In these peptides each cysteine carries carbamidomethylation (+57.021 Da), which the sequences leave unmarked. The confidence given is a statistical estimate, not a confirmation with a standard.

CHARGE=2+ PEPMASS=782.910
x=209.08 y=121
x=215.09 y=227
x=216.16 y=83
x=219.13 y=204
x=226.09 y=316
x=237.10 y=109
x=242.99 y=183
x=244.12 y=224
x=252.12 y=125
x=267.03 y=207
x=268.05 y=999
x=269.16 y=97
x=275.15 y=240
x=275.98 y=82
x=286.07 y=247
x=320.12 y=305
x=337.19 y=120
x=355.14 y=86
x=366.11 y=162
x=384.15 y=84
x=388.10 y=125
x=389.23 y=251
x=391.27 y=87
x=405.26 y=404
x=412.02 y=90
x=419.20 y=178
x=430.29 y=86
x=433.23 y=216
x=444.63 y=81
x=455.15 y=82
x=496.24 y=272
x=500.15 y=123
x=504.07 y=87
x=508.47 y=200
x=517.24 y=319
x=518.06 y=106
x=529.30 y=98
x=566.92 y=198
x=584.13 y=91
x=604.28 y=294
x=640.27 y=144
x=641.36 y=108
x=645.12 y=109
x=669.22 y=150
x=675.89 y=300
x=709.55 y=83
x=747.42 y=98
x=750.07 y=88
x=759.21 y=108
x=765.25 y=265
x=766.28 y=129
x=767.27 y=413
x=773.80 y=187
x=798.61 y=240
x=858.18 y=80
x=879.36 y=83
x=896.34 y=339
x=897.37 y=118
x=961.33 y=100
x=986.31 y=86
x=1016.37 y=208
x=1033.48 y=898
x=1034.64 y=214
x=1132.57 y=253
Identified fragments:
275.15: y(2) +KK
389.23: y(3) +N
517.24: y(4) +Q
604.28: y(5) +S
767.27: y(6) +Y
384.15: y(6)^2+
896.34: y(7) +E
1033.48: y(8) +H
1132.57: y(9) +V
566.92: y(9)^2+
640.27: y(10)^2+ +F
675.89: y(11)^2+ +A
215.09: b(2) +LT
286.07: b(3) +A
433.23: b(4) +F
961.33: b(8)
879.36: y(7)-NH3
268.05: b(3)-H2O
405.26: a(4)
773.80: precursor-H2O^2+
518.06: y(4) isotope
897.37: y(7) isotope
1034.64: y(8) isotope
Hits:
* LTAFVHEYSQNKK - 99%
Modifications: none; Formula: C71H109N19O21; Calculated mass: 1563.8045 Da; Share of listed intensity explained: 53%; Protein: Uroporphyrinogen decarboxylase (hemE, P32395); Position in protein: 336-348; Precursor neutral mass: 1563.805 Da

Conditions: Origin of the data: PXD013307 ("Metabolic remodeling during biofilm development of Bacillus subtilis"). Sample origin: Bacillus subtilis subsp. subtilis NCIB 3610 = ATCC 6051 = DSM 10. Cell pellets lysed in 6 M guanidine HCl with heating, methanol precipitation, reduction/alkylation (TCEP/CAA) in urea, overnight trypsin digestion, Strata-X desalting; peptides analysed by nanoLC-MS/MS on Orbitrap instruments. Sample details: strain: NCIB 3610; material: pellicle biofilm cells; time: 28 h. The protease used was trypsin. Fragmentation = HCD. Fragment masses are of low resolution, good to about 0.5 m/z.